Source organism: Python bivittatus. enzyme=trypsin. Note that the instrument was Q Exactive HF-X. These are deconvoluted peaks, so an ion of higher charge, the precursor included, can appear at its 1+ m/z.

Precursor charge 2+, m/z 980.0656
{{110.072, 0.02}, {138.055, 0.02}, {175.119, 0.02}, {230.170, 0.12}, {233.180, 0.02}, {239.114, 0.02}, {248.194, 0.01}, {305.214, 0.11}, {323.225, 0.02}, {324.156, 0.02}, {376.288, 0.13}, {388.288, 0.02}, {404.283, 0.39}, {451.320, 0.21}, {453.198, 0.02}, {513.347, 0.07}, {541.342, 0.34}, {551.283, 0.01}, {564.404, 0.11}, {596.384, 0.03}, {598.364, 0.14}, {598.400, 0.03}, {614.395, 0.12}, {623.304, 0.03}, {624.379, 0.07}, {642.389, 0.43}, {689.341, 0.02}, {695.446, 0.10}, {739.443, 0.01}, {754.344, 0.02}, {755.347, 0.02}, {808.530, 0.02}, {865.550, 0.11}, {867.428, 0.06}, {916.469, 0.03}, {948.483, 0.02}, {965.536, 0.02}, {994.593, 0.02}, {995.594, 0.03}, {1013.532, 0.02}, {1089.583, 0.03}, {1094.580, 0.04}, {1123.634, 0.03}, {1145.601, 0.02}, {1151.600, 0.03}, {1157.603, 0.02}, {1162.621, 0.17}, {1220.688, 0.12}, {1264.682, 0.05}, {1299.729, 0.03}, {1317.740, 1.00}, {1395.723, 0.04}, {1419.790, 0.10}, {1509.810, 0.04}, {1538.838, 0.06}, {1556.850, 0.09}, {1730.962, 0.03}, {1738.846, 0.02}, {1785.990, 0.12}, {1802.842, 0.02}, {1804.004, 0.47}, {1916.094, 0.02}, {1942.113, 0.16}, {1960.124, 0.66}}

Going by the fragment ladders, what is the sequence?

Precursor: m/z 980.0656; charge: 2+; neutral mass: 1958.117 Da.

y ions read from the C-terminal end; the starting point is water plus a proton (19.018):
y1 451.320: +432.302 = K(+304.21)
y2 564.404: +113.084 = L/I
y3 695.446: +131.042 = M
y4 808.530: +113.084 = L/I
y5 865.550: +57.020 = G
y6 994.593: +129.043 = E
y7 1123.634: +129.041 = E
y8 1220.688: +97.054 = P
y9 1317.740: +97.052 = P
The gap from the last y ion to the whole peptide (MH+) is 641.38, which corresponds to residues not identified by this step

Start at 1.007 (a proton) and follow the b series from the N-terminus:
b1 404.283: +403.276 = V with the terminal +304.21
b2 541.342: +137.059 = H
b3 642.389: +101.047 = T
b4 739.443: +97.054 = P
b6 965.536: +226.093 = a mass that would fit E + P
b7 1094.580: +129.044 = E
b8 1151.600: +57.020 = G
b9 1264.682: +113.082 = L/I
b10 1395.723: +131.041 = M
Difference between MH+ less water and the last b ion: 545.39 = a mass that would fit K(+304.21) + L/I

The peptide comes out as [TMTpro]-VHTPPEEGLMLK[TMTpro], calculated mass 1958.116 Da. The masses do not tell L from I, so that choice is not read from the ladders.

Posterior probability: 0.99
Labelled peaks: 451.320: y1; 564.404: y2; 695.446: y3; 808.530: y4; 865.550: y5; 994.593: y6; 1123.634: y7; 1220.688: y8; 1317.740: y9; 404.283: b1; 541.342: b2; 642.389: b3; 739.443: b4; 965.536: b6; 1094.580: b7; 1151.600: b8; 1264.682: b9; 1395.723: b10; 1299.729: y9-18; 624.379: b3-18; 376.288: a1; 513.347: a2; 614.395: a3; 239.114: internal HT; 324.156: internal PPE; 453.198: internal PPEE; 623.304: internal PPEEGL; 110.072: imm(H); 305.214: tag ion